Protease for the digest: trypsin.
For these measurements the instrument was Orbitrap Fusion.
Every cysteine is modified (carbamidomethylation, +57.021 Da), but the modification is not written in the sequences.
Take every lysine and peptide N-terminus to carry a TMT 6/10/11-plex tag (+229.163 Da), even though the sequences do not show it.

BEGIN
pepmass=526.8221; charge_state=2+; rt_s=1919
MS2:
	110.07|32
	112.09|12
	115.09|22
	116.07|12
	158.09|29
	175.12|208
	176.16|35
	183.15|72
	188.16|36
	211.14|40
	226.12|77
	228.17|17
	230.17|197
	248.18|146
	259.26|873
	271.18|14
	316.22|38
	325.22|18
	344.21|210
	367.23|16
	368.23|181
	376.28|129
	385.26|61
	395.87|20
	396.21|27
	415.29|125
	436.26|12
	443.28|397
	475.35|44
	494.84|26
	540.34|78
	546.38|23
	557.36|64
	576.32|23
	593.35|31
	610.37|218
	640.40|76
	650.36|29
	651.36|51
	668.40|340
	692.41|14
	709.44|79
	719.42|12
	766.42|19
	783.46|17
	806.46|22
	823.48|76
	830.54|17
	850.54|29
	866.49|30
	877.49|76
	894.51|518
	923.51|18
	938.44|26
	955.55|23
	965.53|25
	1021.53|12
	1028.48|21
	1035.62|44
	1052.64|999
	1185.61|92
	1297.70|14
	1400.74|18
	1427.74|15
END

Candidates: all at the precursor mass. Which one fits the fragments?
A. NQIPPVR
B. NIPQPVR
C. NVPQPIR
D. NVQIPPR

C = NVPQPIR. Ion types: b and y; matched: 3 for A, 3 for B, 8 for C and 5 for D.

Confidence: 0.99
Matched peaks:
* 112.09 = imm. R-NH3
* 158.09 = y1-NH3
* 175.12 = y1
* 230.17 = whole tag
* 271.18 = y2-NH3
* 316.22 = a1
* 344.21 = b1
* 368.23 = y3-NH3
* 385.26 = y3
* 415.29 = a2
* 436.26 = int. PQPI
* 443.28 = b2
* 540.34 = b3
* 593.35 = y5-NH3
* 610.37 = y5
* 640.40 = a4
* 668.40 = b4
* 692.41 = y6-NH3
* 709.44 = y6
* 1052.64 = prec